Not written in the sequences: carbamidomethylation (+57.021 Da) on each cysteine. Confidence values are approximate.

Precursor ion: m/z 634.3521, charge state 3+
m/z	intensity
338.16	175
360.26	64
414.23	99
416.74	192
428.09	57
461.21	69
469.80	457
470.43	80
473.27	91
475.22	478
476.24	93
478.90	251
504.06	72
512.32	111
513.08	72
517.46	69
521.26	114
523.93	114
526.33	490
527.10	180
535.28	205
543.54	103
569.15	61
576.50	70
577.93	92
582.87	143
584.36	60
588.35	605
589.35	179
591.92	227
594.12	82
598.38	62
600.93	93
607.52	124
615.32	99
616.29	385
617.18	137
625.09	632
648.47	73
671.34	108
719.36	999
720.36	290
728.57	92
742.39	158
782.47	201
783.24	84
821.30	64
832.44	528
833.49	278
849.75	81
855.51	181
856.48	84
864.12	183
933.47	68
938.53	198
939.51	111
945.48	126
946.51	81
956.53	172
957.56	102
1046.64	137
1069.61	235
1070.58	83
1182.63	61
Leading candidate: SGERLQALTLLMIHYR
Probability correct: 99%
Mods: none
Formula: C84H141N25O23S
Precursor mass error: -0.4 ppm
Matched intensity: 74%
Source protein: PDZ domain-containing protein 8 (Pdzd8, B9EJ80)
Position in protein: 1073-1088
Observed mass: 1900.034 Da
Peak assignments:
338.16,y2+
475.22,y3+
588.35,y4+
719.36,y5+
360.26,y5++
832.44,y6+
416.74,y6++
945.48,y7+
473.27,y7++
1046.64,y8+
523.93,y8++
616.29,y10++
671.34,b6+
742.39,b7+
855.51,b8+
956.53,b9+
478.90,b9++
1069.61,b10+
535.28,b10++
1182.63,b11+
591.92,b11++
782.47,b14++
864.12,b15++
938.53,b9-H2O+
469.80,b9-H2O++
582.87,b11-H2O++
648.47,b12-H2O++
526.33,b10-H2O++ or b5-NH3+
476.24,y3+ iso1
589.35,y4+ iso1
720.36,y5+ iso1
833.49,y6+ iso1
856.48,b8+ iso1
939.51,b9-H2O+ iso1
946.51,y7+ iso1
957.56,b9+ iso1
1070.58,b10+ iso1

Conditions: The sample was sourced from Mus musculus. Experimental condition: strain: Neuro2A; material: cells; extract: FLAG immunoprecipitate. Proteolysis: trypsin. Instrument = LTQ Orbitrap. MS2 resolution: low (0.5 m/z tolerance).